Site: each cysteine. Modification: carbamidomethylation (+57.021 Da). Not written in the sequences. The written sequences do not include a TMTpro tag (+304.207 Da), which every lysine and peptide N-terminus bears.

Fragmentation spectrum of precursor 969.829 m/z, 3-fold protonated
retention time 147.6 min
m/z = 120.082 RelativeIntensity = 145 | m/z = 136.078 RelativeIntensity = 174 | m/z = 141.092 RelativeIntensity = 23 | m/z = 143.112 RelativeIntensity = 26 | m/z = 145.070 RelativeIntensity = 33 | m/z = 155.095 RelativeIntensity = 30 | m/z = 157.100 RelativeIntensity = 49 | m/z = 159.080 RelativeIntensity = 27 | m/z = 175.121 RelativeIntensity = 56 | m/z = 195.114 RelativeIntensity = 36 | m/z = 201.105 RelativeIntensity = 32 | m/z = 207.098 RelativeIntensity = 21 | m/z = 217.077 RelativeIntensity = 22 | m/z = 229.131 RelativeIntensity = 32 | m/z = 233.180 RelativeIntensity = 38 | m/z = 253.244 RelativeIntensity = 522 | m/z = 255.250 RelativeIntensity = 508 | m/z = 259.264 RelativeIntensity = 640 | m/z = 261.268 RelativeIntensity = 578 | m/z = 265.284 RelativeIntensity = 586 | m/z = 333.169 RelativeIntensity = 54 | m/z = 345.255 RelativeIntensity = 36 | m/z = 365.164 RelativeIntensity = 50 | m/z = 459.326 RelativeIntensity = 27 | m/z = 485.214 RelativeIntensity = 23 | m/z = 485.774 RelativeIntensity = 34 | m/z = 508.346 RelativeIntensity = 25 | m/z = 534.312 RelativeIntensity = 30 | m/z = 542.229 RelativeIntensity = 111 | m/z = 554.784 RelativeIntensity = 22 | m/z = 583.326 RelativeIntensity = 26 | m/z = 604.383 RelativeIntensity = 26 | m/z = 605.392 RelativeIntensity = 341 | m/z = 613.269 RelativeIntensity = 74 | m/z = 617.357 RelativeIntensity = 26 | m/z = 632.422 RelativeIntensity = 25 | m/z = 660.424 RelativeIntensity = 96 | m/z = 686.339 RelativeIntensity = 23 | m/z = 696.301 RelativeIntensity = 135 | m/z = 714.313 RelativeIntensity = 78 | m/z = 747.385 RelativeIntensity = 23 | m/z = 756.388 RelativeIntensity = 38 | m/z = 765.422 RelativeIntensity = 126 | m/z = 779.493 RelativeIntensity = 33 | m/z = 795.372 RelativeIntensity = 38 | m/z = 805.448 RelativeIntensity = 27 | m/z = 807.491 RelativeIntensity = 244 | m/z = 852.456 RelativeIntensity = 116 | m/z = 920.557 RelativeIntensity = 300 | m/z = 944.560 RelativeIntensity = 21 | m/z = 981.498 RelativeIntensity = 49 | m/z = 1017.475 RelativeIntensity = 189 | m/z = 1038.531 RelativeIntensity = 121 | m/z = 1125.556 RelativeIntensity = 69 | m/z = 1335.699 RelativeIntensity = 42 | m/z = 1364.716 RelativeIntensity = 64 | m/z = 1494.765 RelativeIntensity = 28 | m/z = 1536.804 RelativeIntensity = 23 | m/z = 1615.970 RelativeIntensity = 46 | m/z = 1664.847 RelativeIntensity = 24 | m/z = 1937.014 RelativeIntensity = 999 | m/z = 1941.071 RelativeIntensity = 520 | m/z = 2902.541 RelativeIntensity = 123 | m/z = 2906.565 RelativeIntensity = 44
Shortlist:
1. ELLFYPPSMEATVSGESCPGK 90%
Matched intensity: 20%
Bond coverage: 9 of 20
Protein: Nodal modulator 1 (LOC100752363, A0A3L7HFY2)
Residues: 766-786
Annotated peaks:
ion	m/z
y2+	508.346
y3+	605.392
y4+	765.422
y5+	852.456
y6+	981.498
y7+	1038.531
y8+	1125.556
b3+	660.424
b4+	807.491
b9-H2O+	1364.716
a3+	632.422
a4+	779.493
F immonium	120.082
Y immonium	136.078

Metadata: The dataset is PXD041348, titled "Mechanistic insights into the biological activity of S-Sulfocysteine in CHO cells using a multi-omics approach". Source organism: Cricetulus griseus. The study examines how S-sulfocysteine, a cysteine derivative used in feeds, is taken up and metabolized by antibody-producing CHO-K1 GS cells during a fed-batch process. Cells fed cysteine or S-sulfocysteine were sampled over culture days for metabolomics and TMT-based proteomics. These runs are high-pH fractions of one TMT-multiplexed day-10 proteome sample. Sample conditions: run type: fraction series; strain: CHO-K1 GS; material: cells; extract: tryptic peptides, high pH reversed-phase fraction; fraction: fraction 3. Proteins were subjected to digestion with trypsin. MS used: timsTOF Pro.